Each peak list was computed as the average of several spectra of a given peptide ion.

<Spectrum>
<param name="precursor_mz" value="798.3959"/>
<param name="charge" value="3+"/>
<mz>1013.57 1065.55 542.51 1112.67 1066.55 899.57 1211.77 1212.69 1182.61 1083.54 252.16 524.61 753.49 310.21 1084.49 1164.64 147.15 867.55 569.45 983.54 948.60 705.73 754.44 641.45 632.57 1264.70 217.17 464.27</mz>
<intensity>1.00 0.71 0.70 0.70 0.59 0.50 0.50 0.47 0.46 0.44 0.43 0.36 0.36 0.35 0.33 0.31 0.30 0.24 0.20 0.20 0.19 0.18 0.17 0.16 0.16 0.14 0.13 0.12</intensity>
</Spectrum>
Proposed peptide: NHATLSENDTVVVNYGQLQYK
Reliability: 0.99
Other possibilities: n/a
Modifications: none | Molecular formula: C104H161N29O36 | Bonds covered: 10 of 20 | Residues the ladder does not order: N1-H2, A3-E7, D9-T10, Y15-Q19
Interpreted peaks: y8 (1013.57); b10-H2O (1065.55); b10^2 (542.51); y9 (1112.67); b10-H2O M+1 (1066.55); y7 (899.57); y10 (1211.77); y10 M+1 (1212.69); b11 (1182.61); b10 (1083.54); b2 (252.16); b7 (753.49); y2 (310.21); b10 M+1 (1084.49); b11-H2O (1164.64); y1 (147.15); b8 (867.55); b7 M+1 (754.44); b12^2 (641.45); b12-H2O^2 (632.57); b12-NH3 (1264.70)

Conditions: The analysed material came from Zea mays. Note that fragmentation was by HCD. Low-resolution MS/MS; allow 0.5 m/z on fragment masses.